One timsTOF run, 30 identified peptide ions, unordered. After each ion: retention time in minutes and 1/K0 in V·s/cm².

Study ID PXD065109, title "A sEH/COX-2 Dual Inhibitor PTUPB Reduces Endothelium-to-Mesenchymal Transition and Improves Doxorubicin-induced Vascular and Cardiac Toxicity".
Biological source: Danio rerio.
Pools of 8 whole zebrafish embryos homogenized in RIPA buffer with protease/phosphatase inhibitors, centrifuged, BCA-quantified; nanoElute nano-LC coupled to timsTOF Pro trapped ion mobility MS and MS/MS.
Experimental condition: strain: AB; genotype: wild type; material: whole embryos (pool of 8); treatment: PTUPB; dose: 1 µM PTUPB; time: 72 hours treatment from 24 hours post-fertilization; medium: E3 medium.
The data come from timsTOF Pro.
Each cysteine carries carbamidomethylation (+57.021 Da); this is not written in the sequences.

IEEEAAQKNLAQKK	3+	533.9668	20.2	0.795
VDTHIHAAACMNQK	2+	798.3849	23.2	1.013
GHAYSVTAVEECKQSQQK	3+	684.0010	23.3	0.886
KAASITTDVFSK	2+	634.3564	31.7	0.904
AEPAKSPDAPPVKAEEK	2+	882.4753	21.4	1.060
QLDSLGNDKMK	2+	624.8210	24.5	0.914
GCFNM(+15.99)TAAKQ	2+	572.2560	20.0	0.850
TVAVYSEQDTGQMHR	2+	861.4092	25.6	1.066
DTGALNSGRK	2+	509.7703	14.9	0.796
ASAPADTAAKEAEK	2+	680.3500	19.4	0.969
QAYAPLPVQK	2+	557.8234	31.4	0.857
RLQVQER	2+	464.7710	18.6	0.784
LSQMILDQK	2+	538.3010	32.4	0.846
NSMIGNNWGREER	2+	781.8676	28.8	1.006
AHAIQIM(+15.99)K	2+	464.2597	21.2	0.779
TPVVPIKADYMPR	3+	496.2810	67.8	0.789
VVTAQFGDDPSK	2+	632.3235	27.3	0.911
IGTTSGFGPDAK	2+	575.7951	27.3	0.872
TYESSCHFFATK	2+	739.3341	29.9	0.978
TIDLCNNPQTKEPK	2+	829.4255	25.8	1.085
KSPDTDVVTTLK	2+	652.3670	28.2	0.951
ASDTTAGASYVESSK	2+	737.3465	23.4	0.969
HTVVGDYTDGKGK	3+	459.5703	20.9	0.770
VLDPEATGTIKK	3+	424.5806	25.8	0.750
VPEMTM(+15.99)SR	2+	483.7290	21.7	0.793
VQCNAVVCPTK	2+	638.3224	23.6	0.925
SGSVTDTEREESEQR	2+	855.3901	19.1	1.030
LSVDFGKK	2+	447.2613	28.1	0.783
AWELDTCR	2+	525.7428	32.0	0.823
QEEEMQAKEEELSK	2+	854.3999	23.7	1.055